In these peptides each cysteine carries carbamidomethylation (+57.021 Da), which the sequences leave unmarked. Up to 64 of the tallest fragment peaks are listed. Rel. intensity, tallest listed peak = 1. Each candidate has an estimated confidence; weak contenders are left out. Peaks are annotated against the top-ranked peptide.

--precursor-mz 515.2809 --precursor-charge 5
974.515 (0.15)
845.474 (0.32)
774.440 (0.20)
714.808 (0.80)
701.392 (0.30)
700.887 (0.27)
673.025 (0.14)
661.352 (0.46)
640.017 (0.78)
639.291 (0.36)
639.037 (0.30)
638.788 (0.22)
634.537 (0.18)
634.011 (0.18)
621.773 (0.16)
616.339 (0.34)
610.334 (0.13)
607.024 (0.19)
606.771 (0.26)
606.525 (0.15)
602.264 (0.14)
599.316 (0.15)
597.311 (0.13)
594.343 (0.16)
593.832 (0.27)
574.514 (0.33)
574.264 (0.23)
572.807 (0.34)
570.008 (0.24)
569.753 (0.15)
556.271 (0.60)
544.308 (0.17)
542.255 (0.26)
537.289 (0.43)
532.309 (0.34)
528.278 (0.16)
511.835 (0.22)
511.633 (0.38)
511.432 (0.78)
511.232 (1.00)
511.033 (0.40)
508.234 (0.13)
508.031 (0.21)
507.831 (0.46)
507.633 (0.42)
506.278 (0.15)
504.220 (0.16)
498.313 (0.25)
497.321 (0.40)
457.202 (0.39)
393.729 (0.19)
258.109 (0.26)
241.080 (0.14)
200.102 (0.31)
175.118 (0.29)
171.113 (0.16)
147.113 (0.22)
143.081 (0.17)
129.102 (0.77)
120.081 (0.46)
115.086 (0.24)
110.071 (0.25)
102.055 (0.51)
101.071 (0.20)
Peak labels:
- y1+, 147.113
- y5+, 532.309
- y6+, 661.352
- y7+, 774.440
- y8+, 845.474
- y9+, 974.515
- y10++, 544.308
- y17+++, 616.339
- y18+++, 640.017
- b2+, 200.102
- b4+, 457.202
- b5+, 556.271
- y1-H2O+, 129.102
- a5+, 528.278
- internal EAG, 258.109
- imm(Q), 101.071
- imm(E), 102.055
- imm(H), 110.071
Suggested sequence: AQEQVVAGTLHHLTLEAIEAGEKK 0.99
Mods: none | Calculated mass: 2571.3657 Da | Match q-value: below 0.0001 | Precursor neutral mass: 2571.368 Da

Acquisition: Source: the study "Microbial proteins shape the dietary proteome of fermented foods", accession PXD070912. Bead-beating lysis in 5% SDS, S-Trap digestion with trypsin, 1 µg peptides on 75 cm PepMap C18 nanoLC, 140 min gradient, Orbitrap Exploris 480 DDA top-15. Experimental condition: material: tempeh; extract: SDS lysate, S-Trap tryptic peptides. Peptides were generated by digestion with trypsin. Fragmentation by HCD; spectra measured on Orbitrap Exploris 480.